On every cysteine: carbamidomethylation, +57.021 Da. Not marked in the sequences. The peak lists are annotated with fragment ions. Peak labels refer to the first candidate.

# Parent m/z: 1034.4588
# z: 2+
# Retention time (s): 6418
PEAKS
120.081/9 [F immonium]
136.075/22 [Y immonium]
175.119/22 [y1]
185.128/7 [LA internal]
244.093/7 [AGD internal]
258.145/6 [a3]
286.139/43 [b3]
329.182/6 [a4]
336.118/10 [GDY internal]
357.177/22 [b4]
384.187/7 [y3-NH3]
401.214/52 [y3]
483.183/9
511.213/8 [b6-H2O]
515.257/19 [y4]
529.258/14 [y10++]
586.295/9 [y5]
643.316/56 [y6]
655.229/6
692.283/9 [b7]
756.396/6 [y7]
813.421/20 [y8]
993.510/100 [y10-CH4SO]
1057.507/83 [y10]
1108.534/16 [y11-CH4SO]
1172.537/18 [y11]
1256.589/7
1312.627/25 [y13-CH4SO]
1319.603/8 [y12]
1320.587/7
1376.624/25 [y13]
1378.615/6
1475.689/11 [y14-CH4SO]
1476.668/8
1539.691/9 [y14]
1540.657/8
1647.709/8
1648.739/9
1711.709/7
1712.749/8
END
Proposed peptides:
* GDLAGDYGFDPM[+15.9949]GLGANPER	0.99
Modified residues: oxidation on M12
Calculated mass: 2066.9004 Da
Matched intensity: 89%
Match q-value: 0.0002
From protein: Chlorophyll a-b binding protein, chloroplastic (D9Q98_003933, A0A9D4TRC3)
Location: 52-71
Measured neutral mass: 2066.903 Da
Residues whose order the peaks leave open: G1-L3, G5-D6, P11-M12, P18-E19

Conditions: The sample was sourced from Chlorella vulgaris. Experimental condition: material: whole cells; treatment: spark discharge; extract: pellet; time: directly processed. Proteolysis: trypsin. Measured on Q Exactive (HCD).